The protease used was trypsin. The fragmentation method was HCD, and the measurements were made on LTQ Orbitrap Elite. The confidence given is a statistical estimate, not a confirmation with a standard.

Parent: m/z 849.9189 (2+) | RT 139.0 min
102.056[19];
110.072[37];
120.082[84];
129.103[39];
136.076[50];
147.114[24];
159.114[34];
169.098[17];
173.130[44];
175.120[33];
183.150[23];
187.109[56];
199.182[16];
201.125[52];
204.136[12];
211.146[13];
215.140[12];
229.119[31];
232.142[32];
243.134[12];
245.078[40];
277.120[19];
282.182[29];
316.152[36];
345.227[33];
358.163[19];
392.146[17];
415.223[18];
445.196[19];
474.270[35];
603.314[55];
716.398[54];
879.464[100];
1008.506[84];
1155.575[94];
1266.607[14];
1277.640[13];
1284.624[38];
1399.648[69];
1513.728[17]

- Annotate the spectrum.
  175.12 = y1 +R | 232.14 = y2 +G | 345.23 = y3 +L | 474.27 = y4 +E | 603.31 = y5 +E | 716.40 = y6 +L | 879.46 = y7 +Y | 1008.51 = y8 +E | 1155.58 = y9 +F | 1284.62 = y10 +E | 1399.65 = y11 +D | 187.11 = b2 +VS | 415.22 = b4 +LD | 1266.61 = y10-H2O | 169.10 = b2-H2O | 282.18 = b3-H2O | 159.11 = a2 | 173.13 = int(SL-CO) | 201.13 = int(SL) | 215.14 = int(LE-CO) | 229.12 = int(LD) | 243.13 = int(LE) | 245.08 = int(DE) | 277.12 = int(EF) | 316.15 = int(SLD) | 358.16 = int(LDE) | 392.15 = int(DEF) | 445.20 = int(SLDE) | 102.06 = imm E | 120.08 = imm F | 136.08 = imm Y

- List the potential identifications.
  1. VSLDEFEYLEELGR: 99%